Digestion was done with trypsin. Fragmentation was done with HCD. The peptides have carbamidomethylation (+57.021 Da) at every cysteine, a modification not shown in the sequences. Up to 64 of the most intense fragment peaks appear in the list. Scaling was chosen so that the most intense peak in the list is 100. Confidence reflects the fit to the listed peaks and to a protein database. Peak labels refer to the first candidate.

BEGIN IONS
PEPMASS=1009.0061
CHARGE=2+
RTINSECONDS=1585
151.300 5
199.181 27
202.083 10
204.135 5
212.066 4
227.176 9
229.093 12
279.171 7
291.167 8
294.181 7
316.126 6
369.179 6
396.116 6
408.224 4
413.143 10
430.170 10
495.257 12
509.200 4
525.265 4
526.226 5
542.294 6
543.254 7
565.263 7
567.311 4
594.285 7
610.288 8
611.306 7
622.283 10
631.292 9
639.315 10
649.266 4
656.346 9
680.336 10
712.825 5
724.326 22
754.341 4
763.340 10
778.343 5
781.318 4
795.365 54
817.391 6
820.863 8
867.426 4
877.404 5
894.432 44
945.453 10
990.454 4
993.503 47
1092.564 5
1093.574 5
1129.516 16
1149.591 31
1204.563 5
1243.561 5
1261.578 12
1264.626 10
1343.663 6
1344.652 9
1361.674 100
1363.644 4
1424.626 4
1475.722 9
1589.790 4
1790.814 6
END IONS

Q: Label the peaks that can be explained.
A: 294.181: y2, 408.224: y3, 495.257: y4, 610.288: y5, 724.326: y6, 795.365: y7, 894.432: y8, 993.503: y9, 1092.564: y10, 1149.591: y11, 1264.626: y12, 1361.674: y13, 1475.722: y14, 227.176: b2, 542.294: b5, 778.343: y7-NH3, 877.404: y8-NH3, 1343.663: y13-H2O, 1344.652: y13-NH3, 525.265: b5-NH3, 639.315: b6-NH3, 199.181: a2, 202.083: int. SN, 229.093: int. NN, 316.126: int. SNN, 369.179: int. PDGV, 430.170: int. SNNN, 567.311: int. PDGVVV, 1093.574: y10 iso1

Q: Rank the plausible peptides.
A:
  LISNNNPDGVVVANDSNFK 99%